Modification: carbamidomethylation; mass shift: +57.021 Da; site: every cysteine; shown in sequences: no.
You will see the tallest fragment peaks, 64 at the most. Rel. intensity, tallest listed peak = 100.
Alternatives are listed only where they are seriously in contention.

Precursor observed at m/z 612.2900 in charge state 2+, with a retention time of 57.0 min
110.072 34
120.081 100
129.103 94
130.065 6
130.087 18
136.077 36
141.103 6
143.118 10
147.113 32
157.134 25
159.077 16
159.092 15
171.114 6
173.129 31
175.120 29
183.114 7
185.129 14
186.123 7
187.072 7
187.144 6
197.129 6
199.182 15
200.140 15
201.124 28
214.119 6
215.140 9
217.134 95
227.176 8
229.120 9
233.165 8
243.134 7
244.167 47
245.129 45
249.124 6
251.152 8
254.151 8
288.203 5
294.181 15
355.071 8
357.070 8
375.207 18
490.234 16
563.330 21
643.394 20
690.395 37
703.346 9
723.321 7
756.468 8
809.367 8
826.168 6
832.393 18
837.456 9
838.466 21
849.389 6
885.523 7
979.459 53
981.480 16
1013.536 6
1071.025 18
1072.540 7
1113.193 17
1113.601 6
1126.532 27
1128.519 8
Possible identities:
  PFFENVDMPK	99%
Modified residues: none | Precursor error: -3.1 ppm | Matched intensity: 47% | From protein: Phospholipase B1, membrane-associated (PLB1, Q6P1J6) | Location: 629-638 | Taxon: Homo sapiens
Ion assignments: 120.081 [F immonium]; 129.103 [y1-H2O]; 130.087 [y1-NH3]; 147.113 [y1]; 217.134 [a2]; 244.167 [y2]; 245.129 [b2]; 375.207 [y3]; 490.234 [y4]; 703.346 [y6]; 832.393 [y7]; 979.459 [y8]; 1126.532 [y9]

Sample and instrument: The sample is from Homo sapiens. The fragments were produced by HCD.